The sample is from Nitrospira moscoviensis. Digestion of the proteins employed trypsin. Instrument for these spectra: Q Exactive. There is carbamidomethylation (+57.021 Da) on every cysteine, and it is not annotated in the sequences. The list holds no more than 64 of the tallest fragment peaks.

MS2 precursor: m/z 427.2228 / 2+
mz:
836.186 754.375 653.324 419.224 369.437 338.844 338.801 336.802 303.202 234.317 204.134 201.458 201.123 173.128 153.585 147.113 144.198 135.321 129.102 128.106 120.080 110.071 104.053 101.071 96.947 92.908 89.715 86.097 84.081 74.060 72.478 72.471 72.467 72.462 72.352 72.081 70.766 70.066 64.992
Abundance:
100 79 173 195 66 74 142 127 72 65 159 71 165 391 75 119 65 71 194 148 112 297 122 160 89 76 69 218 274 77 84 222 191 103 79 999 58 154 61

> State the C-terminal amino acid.
Lysine, symbol K.

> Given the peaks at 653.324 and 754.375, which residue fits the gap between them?
The interval measures 101.051 and matches threonine (T), residue mass 101.048.

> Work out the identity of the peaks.
147.113 y(1)+ +K
419.224 y(4)+ +GSQ
653.324 y(6)+ +SF
754.375 y(7)+ +T
201.123 b(2)+ +VT
129.102 y(1)-H2O+
173.128 a(2)+
72.081 immonium V
74.060 immonium T
84.081 immonium K-NH3
101.071 immonium Q
120.080 immonium F

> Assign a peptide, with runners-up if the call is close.
1. VTSFGSQK | confident

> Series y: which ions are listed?
y1, y4, y6 and y7.

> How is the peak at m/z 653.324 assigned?
m/z 653.324 is y(6)+: the last 6 residues (SFGSQK), charge 1+.

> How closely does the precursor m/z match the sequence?
Taking 427.2243 as the calculated m/z, the error equals -3.6 ppm.